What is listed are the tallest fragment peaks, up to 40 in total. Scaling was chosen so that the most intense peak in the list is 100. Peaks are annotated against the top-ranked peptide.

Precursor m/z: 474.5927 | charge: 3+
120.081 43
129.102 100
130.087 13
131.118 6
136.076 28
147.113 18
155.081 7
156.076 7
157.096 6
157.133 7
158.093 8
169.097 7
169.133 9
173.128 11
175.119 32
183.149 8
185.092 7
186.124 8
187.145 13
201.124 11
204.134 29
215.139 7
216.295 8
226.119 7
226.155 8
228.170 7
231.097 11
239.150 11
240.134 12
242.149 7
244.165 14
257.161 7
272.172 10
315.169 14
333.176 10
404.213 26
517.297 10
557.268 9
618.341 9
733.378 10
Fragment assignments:
m/z 147.113: y(1)
m/z 204.134: y(2)
m/z 333.176: y(3)
m/z 404.213: y(4)
m/z 517.297: y(5)
m/z 618.341: y(6)
m/z 733.378: y(7)
m/z 242.149: b(2)
m/z 129.102: y(1)-H2O
m/z 130.087: y(1)-NH3
m/z 186.124: y(2)-H2O
m/z 315.169: y(3)-H2O
m/z 120.081: immonium F
Peptide: IQKATFDTLAEGK, very strong
Mass error: +0.1 ppm
Share of listed intensity explained: 52%
Backbone bonds with an ion: 8 of 12
Measured neutral mass: 1420.756 Da

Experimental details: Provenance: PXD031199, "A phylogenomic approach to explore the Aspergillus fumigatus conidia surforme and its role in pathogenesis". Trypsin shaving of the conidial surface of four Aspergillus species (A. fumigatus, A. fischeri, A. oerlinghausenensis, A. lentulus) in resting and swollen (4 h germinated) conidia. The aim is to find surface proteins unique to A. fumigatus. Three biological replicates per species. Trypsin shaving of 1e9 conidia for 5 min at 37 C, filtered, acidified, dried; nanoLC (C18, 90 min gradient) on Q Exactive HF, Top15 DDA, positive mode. Experimental condition: material: conidial surface peptides (trypsin shaving); medium: potato dextrose agar. Protease: trypsin. Data acquired on Q Exactive HF.